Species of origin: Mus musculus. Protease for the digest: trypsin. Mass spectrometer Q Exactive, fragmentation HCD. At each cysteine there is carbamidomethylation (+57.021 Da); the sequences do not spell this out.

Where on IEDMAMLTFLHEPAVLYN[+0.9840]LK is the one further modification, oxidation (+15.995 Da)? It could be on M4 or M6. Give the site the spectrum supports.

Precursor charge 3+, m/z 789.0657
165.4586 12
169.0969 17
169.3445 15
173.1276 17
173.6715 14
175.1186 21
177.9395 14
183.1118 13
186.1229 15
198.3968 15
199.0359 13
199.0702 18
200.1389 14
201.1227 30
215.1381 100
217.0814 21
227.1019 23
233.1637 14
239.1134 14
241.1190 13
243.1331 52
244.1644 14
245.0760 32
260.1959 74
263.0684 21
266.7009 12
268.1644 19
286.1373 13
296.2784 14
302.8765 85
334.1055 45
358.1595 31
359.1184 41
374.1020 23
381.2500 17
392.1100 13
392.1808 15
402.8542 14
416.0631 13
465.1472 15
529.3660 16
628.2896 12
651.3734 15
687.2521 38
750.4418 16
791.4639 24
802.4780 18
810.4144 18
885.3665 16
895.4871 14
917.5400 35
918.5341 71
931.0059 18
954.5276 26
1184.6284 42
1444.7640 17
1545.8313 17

The modification is on M4: IEDM[+15.9949]AMLTFLHEPAVLYN[+0.9840]LK. M4, not M6, is consistent with y15^2+ at 895.4871 and y16^2+ at 931.0059.

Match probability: 95%
Marked peaks:
* 215.1381 = a2
* 260.1959 = y2
* 918.5341 = y8
* 243.1331 = b2
* 334.1055 = int DM[+15.9949]A
* 1184.6284 = y10
* 358.1595 = b3
* 374.1020 = int EDM[+15.9949]-18
* 268.1644 = int PAV
* 931.0059 = y16^2+
* 381.2500 = int PAVL
* 1545.8313 = y13
* 1444.7640 = y12
* 750.4418 = y6
* 465.1472 = int DM[+15.9949]AM
* 651.3734 = y5
* 392.1808 = int LYN[+0.9840]
* 895.4871 = y15^2+
* 392.1100 = int EDM[+15.9949]